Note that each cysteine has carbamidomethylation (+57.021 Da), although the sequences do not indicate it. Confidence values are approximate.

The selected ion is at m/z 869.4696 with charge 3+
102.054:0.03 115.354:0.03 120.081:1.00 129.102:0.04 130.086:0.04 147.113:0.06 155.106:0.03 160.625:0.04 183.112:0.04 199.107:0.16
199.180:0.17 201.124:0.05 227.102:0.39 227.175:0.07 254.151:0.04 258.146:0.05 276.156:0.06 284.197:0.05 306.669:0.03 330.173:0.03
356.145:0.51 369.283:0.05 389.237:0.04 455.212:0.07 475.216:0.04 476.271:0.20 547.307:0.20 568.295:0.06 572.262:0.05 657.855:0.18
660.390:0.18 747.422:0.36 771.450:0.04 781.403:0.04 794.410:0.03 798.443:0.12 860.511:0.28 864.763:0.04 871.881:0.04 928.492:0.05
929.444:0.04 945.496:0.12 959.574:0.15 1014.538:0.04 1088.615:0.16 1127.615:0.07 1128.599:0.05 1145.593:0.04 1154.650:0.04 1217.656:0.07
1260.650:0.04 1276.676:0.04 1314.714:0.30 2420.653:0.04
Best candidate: ILGLTGNEFLSFPEEVLSLASLEK
Probability correct: 99%
Molecular formula: C120H192N26O38
Error: -0.8 ppm
Cleavages seen: 16 of 23
From protein: Leucine-rich repeat and IQ domain-containing protein 4 (LRRIQ4, A6NIV6)
Residues: 353-376
Precursor neutral mass: 2605.387 Da
Marked peaks: {"y1": 147.113, "y2": 276.156, "y3": 389.237, "y4": 476.271, "y5": 547.307, "y6": 660.390, "y7": 747.422, "y8": 860.511, "y9": 959.574, "y10": 1088.615, "y11": 1217.656, "y12": 1314.714, "y12(2+)": 657.855, "b2": 227.175, "b3": 284.197, "b8": 798.443, "b9": 945.496, "y1-H2O": 129.102, "y1-NH3": 130.086, "y2-H2O": 258.146, "b8-NH3": 781.403, "b11-H2O": 1127.615, "b11-NH3": 1128.599, "a2": 199.180, "int(LS-H2O)": 183.112, "int(PE-CO)": 199.107, "int(LS)": 201.124, "int(PE)": 227.102, "int(PEE)": 356.145, "int(PEEV)": 455.212, "int(PEEVL)": 568.295, "imm. E": 102.054, "imm. F": 120.081}

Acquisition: The sample comes from Homo sapiens. Recorded for this sample: material: ejaculated spermatozoa. Enzyme: trypsin. The experiment used HCD for fragmentation.